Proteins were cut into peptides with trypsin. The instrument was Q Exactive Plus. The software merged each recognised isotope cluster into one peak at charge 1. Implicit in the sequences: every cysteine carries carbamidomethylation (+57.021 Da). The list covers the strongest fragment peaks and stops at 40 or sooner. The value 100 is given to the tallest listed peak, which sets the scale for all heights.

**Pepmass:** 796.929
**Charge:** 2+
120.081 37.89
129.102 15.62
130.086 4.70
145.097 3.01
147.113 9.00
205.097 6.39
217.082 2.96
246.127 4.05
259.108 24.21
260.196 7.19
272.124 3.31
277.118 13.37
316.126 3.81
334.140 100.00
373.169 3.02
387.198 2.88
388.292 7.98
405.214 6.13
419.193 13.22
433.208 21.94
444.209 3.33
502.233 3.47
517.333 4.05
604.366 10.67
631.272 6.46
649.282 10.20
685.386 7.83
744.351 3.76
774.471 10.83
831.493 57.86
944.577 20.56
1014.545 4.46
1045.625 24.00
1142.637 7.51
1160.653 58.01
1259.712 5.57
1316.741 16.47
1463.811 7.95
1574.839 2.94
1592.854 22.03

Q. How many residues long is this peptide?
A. Its length is 15 residues.

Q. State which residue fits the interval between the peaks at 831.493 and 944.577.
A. Here the gap is 113.084, a match for leucine or isoleucine (L/I) with its residue mass of 113.084.

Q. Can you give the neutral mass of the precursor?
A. Subtract 1.00728 from the m/z and multiply the result by 2: 1591.843 Da.

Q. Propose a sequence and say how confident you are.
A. (ac)-SFGVDTLGGLSEKLK
Conf.: 99%
Close rivals: -

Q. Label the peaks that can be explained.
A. {"334.140": "b3", "1160.653": "y11", "831.493": "y8", "120.081": "Imm-F", "259.108": "b2-H2O", "1045.625": "y10", "1592.854": "precursor", "433.208": "b4", "944.577": "y9", "1316.741": "y13", "129.102": "y1-H2O", "277.118": "b2", "419.193": "internal-FGVD", "774.471": "y7", "604.366": "y5", "649.282": "b6", "147.113": "y1", "388.292": "y3", "1463.811": "y14", "1142.637": "y11-H2O", "260.196": "y2", "631.272": "b6-H2O", "205.097": "internal-FG", "405.214": "a4", "1259.712": "y12", "130.086": "y1-NH3", "517.333": "y4", "316.126": "b3-H2O", "744.351": "b7-H2O", "272.124": "internal-GVD", "373.169": "internal-GVDT", "217.082": "internal-DT"}

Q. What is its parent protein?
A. Zinc-ribbon domain-containing protein (NVIE_022600, A0A060HTV1), residues 2 to 16.